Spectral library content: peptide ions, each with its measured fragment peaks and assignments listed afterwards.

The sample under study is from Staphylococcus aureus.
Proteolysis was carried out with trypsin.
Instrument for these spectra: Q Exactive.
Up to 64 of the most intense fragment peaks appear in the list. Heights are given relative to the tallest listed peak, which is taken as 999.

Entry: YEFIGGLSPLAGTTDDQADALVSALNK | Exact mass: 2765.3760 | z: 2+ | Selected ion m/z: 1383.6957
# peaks
(136.075,118) = immonium Y
(151.301,77)
(160.489,76)
(165.056,66)
(171.879,68)
(172.635,68)
(174.773,67)
(183.279,70)
(193.510,66)
(200.886,105)
(215.001,86)
(233.164,144)
(261.155,234) = y2
(293.113,523) = b2
(316.662,86)
(374.238,290) = y3
(375.202,148) = internal FIGG
(380.143,91)
(440.181,740) = b3
(445.276,170) = y4
(488.594,96)
(526.278,120)
(532.308,999) = y5
(570.056,116)
(631.376,403) = y6
(639.310,157) = a6
(667.304,144) = b6
(686.140,110)
(744.461,199) = y7
(752.398,279) = a7
(754.339,223)
(780.391,258) = b7
(815.496,254) = y8
(839.425,133) = a8
(849.412,256) = b8-H2O
(867.421,366) = b8
(940.836,120)
(994.502,161)
(1129.625,181) = y11
(1244.652,266) = y12
(1376.380,125)
(1460.733,193) = y14
(1618.780,481) = y16
(1689.840,196) = y17
(1899.965,308) = y19
(1899.979,471)
(1974.847,159)
(1987.004,318) = y20
(2523.777,178)
(2700.819,146)
Match confidence: 99%

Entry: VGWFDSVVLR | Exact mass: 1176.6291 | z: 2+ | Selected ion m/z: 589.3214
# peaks
(120.081,35) = immonium F
(130.065,10)
(132.081,21)
(157.097,12) = b2
(159.091,372) = immonium W
(170.059,20)
(175.118,65) = y1
(187.086,35)
(201.122,12)
(216.112,38) = internal GW-CO
(216.123,27)
(235.107,22) = internal FD-CO
(244.107,107) = internal GW
(263.101,24) = internal FD
(271.175,25) = y2-NH3
(288.201,44) = y2
(289.133,38)
(298.155,10)
(302.133,13) = internal DSV
(306.160,57) = internal WF-CO
(317.128,15)
(334.154,17) = internal WF
(343.176,106) = b3
(370.244,13) = y3-NH3
(375.176,50)
(387.271,65) = y3
(401.202,14) = internal DSVV
(401.286,29)
(414.144,10)
(432.155,12)
(486.338,49) = y4
(488.766,16)
(490.244,25) = b4
(491.188,10)
(493.755,15)
(500.354,76)
(506.204,17) = internal GWFD
(573.370,391) = y5
(601.348,61)
(670.387,11) = y6-H2O
(672.383,30)
(688.397,601) = y6
(786.431,13)
(817.458,29) = y7-H2O
(835.465,999) = y7
(847.470,12)
(875.456,11)
(890.471,13)
(915.473,25)
(1004.519,78) = y8-NH3
(1021.544,133) = y8
(1030.500,15)
(1078.565,406) = y9
(1088.560,14)
(1205.981,12)
Match confidence: 99%

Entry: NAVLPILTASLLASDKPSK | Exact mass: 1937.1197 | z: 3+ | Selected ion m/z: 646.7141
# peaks
(120.081,65)
(129.102,49) = y1-H2O
(141.066,119)
(158.092,389) = a2
(171.112,42) = internal AV
(183.149,330) = internal LP-CO
(185.165,76)
(186.087,413) = b2
(201.123,49) = internal SL
(211.143,362) = internal LP
(216.122,225)
(226.118,124)
(233.164,76)
(257.160,76) = a3
(261.159,67)
(267.145,51) = b3-H2O
(268.128,116) = b3-NH3
(285.155,841) = b3
(310.212,59) = internal VLP
(313.187,50) = y3-H2O
(324.227,337) = internal LPI
(331.196,271) = y3
(398.239,53) = b4
(402.198,41) = internal ASDK
(407.264,99)
(423.296,44) = internal VLPI
(425.275,93) = internal PILT
(433.183,99)
(433.218,90)
(437.310,44) = internal LPIL
(447.233,57)
(459.292,298) = y4
(468.282,40)
(478.301,87)
(496.313,81) = internal PILTA
(565.333,79)
(574.318,73) = y5
(583.344,59) = internal PILTAS
(589.371,38)
(660.404,46)
(661.349,201) = y6
(678.417,80)
(690.372,65)
(696.429,61)
(714.377,43) = y7-H2O
(732.387,394) = y7
(809.511,71)
(845.471,416) = y8
(933.498,166)
(958.554,197) = y9
(1032.569,137)
(1045.584,423) = y10
(1116.622,386) = y11
(1199.657,48) = y12-H2O
(1217.670,602) = y12
(1330.754,475) = y13
(1443.840,64) = y14
(1443.846,59)
(1522.886,71) = y15-H2O
(1540.889,999)
(1540.898,78) = y15
(1653.978,250) = y16
(1753.048,66) = y17
(1834.073,43)
Match confidence: 99%

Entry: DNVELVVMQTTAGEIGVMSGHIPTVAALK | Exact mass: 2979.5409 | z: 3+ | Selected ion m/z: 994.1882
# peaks
(129.102,89) = y1-H2O
(229.118,139) = internal VE
(230.077,542) = b2
(261.292,71)
(274.589,65)
(284.124,89)
(291.789,66)
(296.948,66)
(329.145,336) = b3
(331.233,109) = y3
(342.202,208) = internal VEL
(359.174,112) = internal VMQ
(384.028,73)
(384.185,72)
(402.270,186) = y4
(432.545,89)
(441.161,237) = b4-NH3
(458.186,611) = b4
(471.577,94)
(485.063,72)
(503.388,76)
(543.272,82) = a5
(553.330,87) = internal PTVAAL
(554.245,213) = b5-NH3
(557.254,96)
(571.272,645) = b5
(625.319,137)
(637.162,77)
(653.310,326) = b6-NH3
(670.336,424) = b6
(690.883,101) = y14^2+
(699.438,999) = y7
(752.382,188) = b7-NH3
(769.408,223) = b7
(812.517,157) = y8
(840.461,170) = y17^2+
(981.487,95)
(988.151,109)
(1006.603,122) = y10
(1023.539,121)
(1041.055,163) = y21^2+
(1093.634,211) = y11
(1156.106,448) = y23^2+
(1224.681,343) = y12
(1319.708,114)
(1323.742,127) = y13
(1327.209,200)
(1380.766,424) = y14
(1414.777,107)
(1493.838,105)
(1493.857,142) = y15
(1679.910,228) = y17
(1750.953,193) = y18
(1851.995,309) = y19
(1953.043,217) = y20
(2064.079,220) = y21-NH3
(2082.107,367)
(2194.132,109) = y22-H2O
(2212.139,566) = y22
(2312.215,997)
(2410.277,225) = y24
(2523.382,153) = y25
(2697.351,154)
(2861.103,140)
Match confidence: 98%

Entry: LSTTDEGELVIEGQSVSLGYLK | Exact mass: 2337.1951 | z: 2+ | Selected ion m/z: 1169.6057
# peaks
(129.102,48) = y1-H2O
(133.715,47)
(223.353,50)
(240.738,45)
(258.854,60)
(260.196,136) = y2
(302.098,49) = internal DEG
(379.279,55)
(399.223,72) = internal GELV
(405.160,59) = internal STTD
(411.187,76)
(423.258,70) = y3
(480.168,60)
(480.281,403) = y4
(498.183,90)
(498.218,68)
(505.677,55)
(510.250,84)
(518.247,116) = b5
(534.206,65)
(593.363,118) = y5
(597.211,65)
(611.266,98)
(641.349,87)
(673.166,57)
(680.396,598) = y6
(686.292,85) = b7-H2O
(702.254,65)
(704.307,89) = b7
(745.339,93)
(746.316,95)
(779.463,180) = y7
(797.330,122)
(815.338,240) = b8-H2O
(827.378,70)
(833.349,255) = b8
(866.496,284) = y8
(910.412,88)
(911.343,70)
(918.436,96) = a9
(929.425,119)
(931.482,70)
(932.421,120)
(946.434,151) = b9
(994.555,105) = y9
(1009.479,113)
(1027.489,88) = b10-H2O
(1045.500,175) = b10
(1051.574,843) = y10
(1089.429,73)
(1158.571,69)
(1162.610,86) = y11-H2O
(1180.614,670) = y11
(1287.621,69) = b12
(1293.700,999) = y12
(1392.765,375) = y13
(1505.856,293) = y14
(1523.932,71)
(1551.595,72)
(1627.776,69)
(1635.902,75)
(1687.310,68)
(1691.923,134) = y16
(2067.849,77)
Match confidence: 99%